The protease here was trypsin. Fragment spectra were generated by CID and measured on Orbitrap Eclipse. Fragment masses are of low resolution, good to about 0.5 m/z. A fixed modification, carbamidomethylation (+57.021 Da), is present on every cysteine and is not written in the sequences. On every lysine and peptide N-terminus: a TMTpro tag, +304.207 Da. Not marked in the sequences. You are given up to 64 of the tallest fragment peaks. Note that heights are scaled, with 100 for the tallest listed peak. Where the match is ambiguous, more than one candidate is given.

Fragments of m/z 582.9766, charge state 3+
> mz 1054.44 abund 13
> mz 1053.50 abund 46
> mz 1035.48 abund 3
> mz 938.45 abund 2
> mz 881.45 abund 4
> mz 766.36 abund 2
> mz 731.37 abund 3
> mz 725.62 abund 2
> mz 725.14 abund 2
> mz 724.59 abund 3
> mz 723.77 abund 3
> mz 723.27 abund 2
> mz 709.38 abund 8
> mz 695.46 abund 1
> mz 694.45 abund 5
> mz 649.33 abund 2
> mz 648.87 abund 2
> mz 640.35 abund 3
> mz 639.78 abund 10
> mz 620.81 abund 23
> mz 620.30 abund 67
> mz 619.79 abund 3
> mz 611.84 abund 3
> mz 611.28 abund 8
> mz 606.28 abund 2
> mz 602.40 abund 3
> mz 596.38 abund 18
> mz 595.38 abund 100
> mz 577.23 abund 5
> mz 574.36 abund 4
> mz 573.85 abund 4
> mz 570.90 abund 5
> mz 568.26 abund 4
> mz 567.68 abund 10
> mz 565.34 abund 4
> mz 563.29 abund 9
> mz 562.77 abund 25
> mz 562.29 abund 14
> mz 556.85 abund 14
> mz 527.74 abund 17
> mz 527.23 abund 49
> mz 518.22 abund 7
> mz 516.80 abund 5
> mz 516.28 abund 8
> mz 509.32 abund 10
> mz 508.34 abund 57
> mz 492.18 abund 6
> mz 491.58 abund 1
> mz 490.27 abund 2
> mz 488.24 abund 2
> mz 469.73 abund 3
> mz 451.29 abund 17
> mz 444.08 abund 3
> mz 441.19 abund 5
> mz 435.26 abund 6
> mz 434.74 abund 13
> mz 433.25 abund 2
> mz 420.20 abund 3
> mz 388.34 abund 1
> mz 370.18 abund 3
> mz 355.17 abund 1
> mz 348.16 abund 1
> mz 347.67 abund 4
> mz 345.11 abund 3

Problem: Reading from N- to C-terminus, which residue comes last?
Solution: Residue: lysine (K).

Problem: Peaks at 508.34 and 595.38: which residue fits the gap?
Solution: Observed 87.04, residue mass 87.03, matched to serine (S).

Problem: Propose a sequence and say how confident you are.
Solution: GAEFGDGDVSGK [very high, 99%]

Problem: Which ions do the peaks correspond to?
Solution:
  451.29 y1
  508.34 y2
  595.38 y3
  694.45 y4
  433.25 b2
  562.29 b3
  709.38 b4
  766.36 b5
  881.45 b6
  441.19 b6²⁺
  938.45 b7
  469.73 b7²⁺
  1053.50 b8
  527.23 b8²⁺
  620.30 b10²⁺
  1035.48 b8-H2O
  567.68 b9-H2O²⁺
  611.28 b10-H2O²⁺
  639.78 b11-H2O²⁺
  509.32 y2 isotope
  596.38 y3 isotope
  695.46 y4 isotope
  1054.44 b8 isotope